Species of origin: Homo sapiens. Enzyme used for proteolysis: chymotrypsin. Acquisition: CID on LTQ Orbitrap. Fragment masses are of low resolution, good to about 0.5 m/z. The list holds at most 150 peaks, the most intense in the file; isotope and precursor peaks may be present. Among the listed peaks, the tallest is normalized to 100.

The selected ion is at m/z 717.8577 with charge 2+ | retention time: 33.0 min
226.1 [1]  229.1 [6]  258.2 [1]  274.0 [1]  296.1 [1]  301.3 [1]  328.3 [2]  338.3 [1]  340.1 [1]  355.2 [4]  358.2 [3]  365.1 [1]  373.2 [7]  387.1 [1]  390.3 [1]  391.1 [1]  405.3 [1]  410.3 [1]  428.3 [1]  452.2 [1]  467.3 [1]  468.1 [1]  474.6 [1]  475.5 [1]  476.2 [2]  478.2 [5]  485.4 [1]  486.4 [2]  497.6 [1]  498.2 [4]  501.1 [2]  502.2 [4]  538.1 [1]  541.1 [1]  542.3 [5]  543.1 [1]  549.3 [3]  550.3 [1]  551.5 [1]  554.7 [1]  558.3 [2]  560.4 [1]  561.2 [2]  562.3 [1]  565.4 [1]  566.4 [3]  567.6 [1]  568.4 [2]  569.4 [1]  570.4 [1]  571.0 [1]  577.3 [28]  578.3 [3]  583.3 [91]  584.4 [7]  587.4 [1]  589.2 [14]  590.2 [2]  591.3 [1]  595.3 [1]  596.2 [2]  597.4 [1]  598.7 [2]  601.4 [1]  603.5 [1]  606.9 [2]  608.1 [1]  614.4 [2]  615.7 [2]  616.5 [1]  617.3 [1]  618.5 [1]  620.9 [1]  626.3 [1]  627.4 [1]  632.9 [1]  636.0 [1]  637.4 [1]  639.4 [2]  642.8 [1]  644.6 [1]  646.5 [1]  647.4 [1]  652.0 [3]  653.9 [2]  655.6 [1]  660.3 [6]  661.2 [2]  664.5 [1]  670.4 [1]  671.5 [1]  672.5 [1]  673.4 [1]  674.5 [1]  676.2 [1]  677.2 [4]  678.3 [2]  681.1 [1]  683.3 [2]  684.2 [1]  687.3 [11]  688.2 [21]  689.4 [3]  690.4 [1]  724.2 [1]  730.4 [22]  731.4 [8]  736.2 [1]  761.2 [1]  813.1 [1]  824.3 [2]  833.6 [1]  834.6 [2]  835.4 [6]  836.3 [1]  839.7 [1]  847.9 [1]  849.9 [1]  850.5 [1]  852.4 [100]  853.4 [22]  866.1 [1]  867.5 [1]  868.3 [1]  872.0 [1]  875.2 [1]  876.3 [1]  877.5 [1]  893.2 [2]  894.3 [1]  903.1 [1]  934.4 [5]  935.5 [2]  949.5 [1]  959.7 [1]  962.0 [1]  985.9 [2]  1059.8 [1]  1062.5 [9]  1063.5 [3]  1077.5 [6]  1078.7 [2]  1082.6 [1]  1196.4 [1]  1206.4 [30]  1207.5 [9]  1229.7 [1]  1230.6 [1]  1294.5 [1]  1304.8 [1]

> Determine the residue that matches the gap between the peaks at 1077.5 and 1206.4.
Between the peaks lies a gap of 128.9, matching glutamate (E), for which the residue mass is 129.0.

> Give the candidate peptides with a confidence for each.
{"C(+57.02)LVQGFFPQEPL": "firm"}

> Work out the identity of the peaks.
852.4 (b7+), 583.3 (y5+), 1206.4 (b10+), 853.4 (b7+ 13C), 730.4 (y6+), 688.2 (b6-NH3+), 687.3 (b6-H2O+), 1062.5 (y9+), 1207.5 (b10+ 13C), 731.4 (y6+ 13C), 584.4 (y5+ 13C), 373.2 (b3+), 229.1 (y2+), 1077.5 (b9+), 835.4 (b7-NH3+), 934.4 (y8+), 355.2 (b3-H2O+), 677.2 (a6+), 1063.5 (y9+ 13C), 689.4 (b6-NH3+ 13C), 358.2 (y3+), 486.4 (y4+), 501.1 (b4+), 1078.7 (b9+ 13C), 935.5 (y8+ 13C), 836.3 (b7-NH3+ 13C)

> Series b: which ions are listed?
b3, b4, b7, b9 and b10.

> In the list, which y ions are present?
y2, y3, y4, y5, y6, y8 and y9.

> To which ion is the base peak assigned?
The ion observed at m/z 852.4 is b7+. It represents the first 7 residues (CLVQGFF), charge 1+.